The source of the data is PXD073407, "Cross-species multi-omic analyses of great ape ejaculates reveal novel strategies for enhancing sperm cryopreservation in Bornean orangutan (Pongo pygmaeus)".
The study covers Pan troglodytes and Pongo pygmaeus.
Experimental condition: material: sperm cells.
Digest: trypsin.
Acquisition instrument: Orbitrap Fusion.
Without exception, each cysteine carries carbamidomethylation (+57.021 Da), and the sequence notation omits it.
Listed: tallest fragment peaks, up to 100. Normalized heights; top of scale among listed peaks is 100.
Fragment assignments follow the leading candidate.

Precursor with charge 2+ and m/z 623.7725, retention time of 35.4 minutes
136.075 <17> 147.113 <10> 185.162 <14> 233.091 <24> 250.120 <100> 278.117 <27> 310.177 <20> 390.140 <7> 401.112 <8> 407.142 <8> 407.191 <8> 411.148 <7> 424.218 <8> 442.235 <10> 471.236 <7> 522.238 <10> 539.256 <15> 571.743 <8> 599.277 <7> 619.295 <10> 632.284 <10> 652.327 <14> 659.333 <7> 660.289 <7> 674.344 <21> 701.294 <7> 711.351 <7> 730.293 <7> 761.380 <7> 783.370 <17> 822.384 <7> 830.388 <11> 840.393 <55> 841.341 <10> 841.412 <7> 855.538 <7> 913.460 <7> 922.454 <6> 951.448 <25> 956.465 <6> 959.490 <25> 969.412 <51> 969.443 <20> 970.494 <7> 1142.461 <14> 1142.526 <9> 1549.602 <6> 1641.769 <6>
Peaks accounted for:
136.075  immonium Y
147.113  y1
250.120  a2
278.117  b2
310.177  y2
407.191  y3-NH3
424.218  y3
539.256  y4
652.327  y5
783.370  y6
822.384  y7-H2O
840.393  y7
969.443  y8
Candidate: NYEGMIDNYK
Reliability: very strong, 99%
PTMs: none
Formula: C54H79N13O19S
Matched intensity: 45%
Bond coverage: 8 of 9
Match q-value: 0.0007
Neutral mass: 1245.530 Da